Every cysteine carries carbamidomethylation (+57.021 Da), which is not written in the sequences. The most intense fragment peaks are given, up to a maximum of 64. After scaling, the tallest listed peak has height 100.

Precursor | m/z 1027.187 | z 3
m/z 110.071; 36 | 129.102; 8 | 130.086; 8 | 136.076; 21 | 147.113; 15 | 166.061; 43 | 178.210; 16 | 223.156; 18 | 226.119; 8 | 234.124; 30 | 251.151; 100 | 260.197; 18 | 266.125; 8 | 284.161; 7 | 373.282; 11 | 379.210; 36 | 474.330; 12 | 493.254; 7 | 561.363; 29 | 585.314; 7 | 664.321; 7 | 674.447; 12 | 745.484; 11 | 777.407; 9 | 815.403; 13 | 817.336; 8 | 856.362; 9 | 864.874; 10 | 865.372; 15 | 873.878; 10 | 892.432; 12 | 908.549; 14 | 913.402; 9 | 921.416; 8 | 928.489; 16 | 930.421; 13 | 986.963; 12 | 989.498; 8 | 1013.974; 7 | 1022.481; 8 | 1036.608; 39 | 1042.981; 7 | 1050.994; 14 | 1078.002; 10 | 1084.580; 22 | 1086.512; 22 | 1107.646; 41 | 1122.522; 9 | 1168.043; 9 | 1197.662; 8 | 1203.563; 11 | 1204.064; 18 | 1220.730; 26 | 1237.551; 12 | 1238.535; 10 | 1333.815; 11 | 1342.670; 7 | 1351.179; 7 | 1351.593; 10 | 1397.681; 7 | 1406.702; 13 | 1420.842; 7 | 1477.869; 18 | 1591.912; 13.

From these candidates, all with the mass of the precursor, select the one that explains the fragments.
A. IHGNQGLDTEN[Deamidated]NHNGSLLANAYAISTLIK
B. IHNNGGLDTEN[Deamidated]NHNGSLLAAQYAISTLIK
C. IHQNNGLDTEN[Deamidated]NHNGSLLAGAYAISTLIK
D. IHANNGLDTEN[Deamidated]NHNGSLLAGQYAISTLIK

Choice C, IHQNNGLDTEN[Deamidated]NHNGSLLAGAYAISTLIK. Matched b and y ions per candidate: 14 for A, 16 for B, 33 for C and 15 for D.

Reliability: 85%
Close rivals: IHQNNGLDTENN[Deamidated]HNGSLLAGAYAISTLIK (prob. 15%)
Fragment annotation under the best match: {"251.151": "b2+", "1107.646": "y11+", "1036.608": "y10+", "110.071": "imm H", "379.210": "b3+", "561.363": "y5+", "1220.730": "y12+", "1086.512": "b21++", "136.076": "imm Y", "1204.064": "b23++ M+1", "260.197": "y2+", "223.156": "a2+", "1477.869": "y15+", "147.113": "y1+", "865.372": "b16-NH3++", "1050.994": "b20++", "908.549": "y8+", "1406.702": "y27-NH3++", "930.421": "b17++", "1591.912": "y16+", "892.432": "b8+", "474.330": "y4+", "674.447": "y6+", "986.963": "b18++", "1237.551": "b11+", "373.282": "y3+", "1333.815": "y13+", "1203.563": "b23++", "745.484": "y7+", "873.878": "b16++", "1238.535": "b11+ M+1", "864.874": "b16-H2O++", "1078.002": "b21-NH3++", "1351.593": "b12+", "1122.522": "b10+", "1168.043": "b22++", "777.407": "b7+", "266.125": "internal HQ", "921.416": "b17-H2O++", "1022.481": "b19++", "130.086": "y1-NH3+", "129.102": "y1-H2O+", "989.498": "y28+++", "664.321": "b6+", "1013.974": "b19-NH3++", "1351.179": "y26++", "1420.842": "y14+", "493.254": "b4+", "1342.670": "y26-NH3++"}